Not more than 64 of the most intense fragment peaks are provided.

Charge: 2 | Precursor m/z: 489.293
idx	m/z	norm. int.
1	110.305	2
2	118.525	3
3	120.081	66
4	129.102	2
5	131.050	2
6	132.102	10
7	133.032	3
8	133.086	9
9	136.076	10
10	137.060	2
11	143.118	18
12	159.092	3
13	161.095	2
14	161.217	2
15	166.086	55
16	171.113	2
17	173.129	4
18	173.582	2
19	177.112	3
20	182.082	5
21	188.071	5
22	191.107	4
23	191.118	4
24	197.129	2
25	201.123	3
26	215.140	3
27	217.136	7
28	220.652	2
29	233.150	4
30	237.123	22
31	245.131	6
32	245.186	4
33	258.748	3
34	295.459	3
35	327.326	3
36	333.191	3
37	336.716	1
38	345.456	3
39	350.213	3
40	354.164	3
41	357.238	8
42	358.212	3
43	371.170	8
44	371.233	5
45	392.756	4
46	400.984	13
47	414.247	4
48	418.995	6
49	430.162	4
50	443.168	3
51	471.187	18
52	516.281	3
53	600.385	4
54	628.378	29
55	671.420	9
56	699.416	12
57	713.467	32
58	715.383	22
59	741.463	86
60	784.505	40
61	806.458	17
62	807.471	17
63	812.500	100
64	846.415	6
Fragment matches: 120.081 is imm F, 143.118 is a2, 166.086 is y1, 171.113 is b2, 173.129 is int. LS-CO, 197.129 is int. TL-H2O, 201.123 is int. LS, 215.140 is int. TL, 237.123 is y2, 371.233 is b7^2+, 414.247 is b4, 600.385 is a6, 628.378 is b6, 713.467 is a7, 741.463 is b7, 784.505 is a8, 807.471 is y7, 812.500 is b8
Ranking: {"GLSRTLLAF": "99%"}
Modified residues: none; Elemental formula: C45H76N12O12; Backbone bonds with an ion: 5 of 8; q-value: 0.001; Neutral mass: 976.571 Da; Order not shown by the fragments: G1-L2, S3-R4, T5-L6

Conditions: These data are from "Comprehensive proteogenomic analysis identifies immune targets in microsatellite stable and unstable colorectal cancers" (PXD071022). Sample origin: Homo sapiens. Experimental condition: material: primary tumor tissue (colon); clinical group: gastrointestinal stromal tumor; extract: HLA class I peptides (W6/32 immunoprecipitation). The peptides were measured without protease digestion. These spectra were measured on Orbitrap Ascend.